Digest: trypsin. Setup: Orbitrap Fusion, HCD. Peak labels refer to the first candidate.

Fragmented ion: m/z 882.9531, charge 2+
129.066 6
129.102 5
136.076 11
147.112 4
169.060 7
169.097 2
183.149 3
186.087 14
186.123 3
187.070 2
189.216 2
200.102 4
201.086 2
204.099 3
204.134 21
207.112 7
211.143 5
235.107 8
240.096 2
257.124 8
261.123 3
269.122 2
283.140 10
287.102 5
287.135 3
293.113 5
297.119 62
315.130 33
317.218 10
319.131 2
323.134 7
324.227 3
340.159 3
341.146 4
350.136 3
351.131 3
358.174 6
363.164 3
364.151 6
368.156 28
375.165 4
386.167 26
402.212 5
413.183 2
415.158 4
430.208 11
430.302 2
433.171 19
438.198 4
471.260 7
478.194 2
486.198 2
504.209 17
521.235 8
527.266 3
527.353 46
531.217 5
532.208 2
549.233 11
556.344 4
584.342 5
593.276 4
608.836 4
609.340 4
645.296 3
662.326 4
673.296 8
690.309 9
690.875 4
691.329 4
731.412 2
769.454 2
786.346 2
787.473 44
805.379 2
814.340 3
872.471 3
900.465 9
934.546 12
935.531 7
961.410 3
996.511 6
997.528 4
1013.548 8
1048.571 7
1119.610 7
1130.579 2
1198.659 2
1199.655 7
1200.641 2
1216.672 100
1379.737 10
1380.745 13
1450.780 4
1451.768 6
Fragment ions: 147.112 [y(1)] | 204.134 [y(2)] | 317.218 [y(3)] | 430.302 [y(4)] | 527.353 [y(5)] | 787.473 [y(7)] | 934.546 [y(8)] | 1048.571 [y(9)] | 1119.610 [y(10)] | 1216.672 [y(11)] | 608.836 [y(11)^2] | 1379.737 [y(12)] | 1450.780 [y(13)] | 187.070 [b(2)] | 315.130 [b(3)] | 386.167 [b(4)] | 549.233 [b(5)] | 129.102 [y(1)-H2O] | 186.123 [y(2)-H2O] | 1199.655 [y(11)-NH3] | 169.060 [b(2)-H2O] | 297.119 [b(3)-H2O] | 368.156 [b(4)-H2O] | 531.217 [b(5)-H2O] | 532.208 [b(5)-NH3] | 814.340 [b(8)-NH3] | 961.410 [b(9)-NH3] | 287.135 [a(3)] | 358.174 [a(4)] | 521.235 [a(5)] | 169.097 [int(PA)] | 183.149 [int(PL-CO)] | 186.087 [int(GQ)] | 200.102 [int(QA)] | 207.112 [int(AY-CO)] | 211.143 [int(PL)] | 235.107 [int(AY)] | 257.124 [int(GQA)] | 261.123 [int(YP)] | 283.140 [int(PAN)] | 324.227 [int(PLI)] | 363.164 [int(QAY)] | 430.208 [int(PANF)] | 471.260 [int(PYPL)] | 584.342 [int(PYPLI)] | 136.076 [imm. Y] | 609.340 [y(11)^2 iso1] | 1380.745 [y(12) iso1]
Candidate sequences:
* EGQAYPANFPYPLIGK (prob. 99%)
Error: +1.9 ppm
Bonds covered: 13 of 15
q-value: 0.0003
Order taken from the database: E1-G2, P10-Y11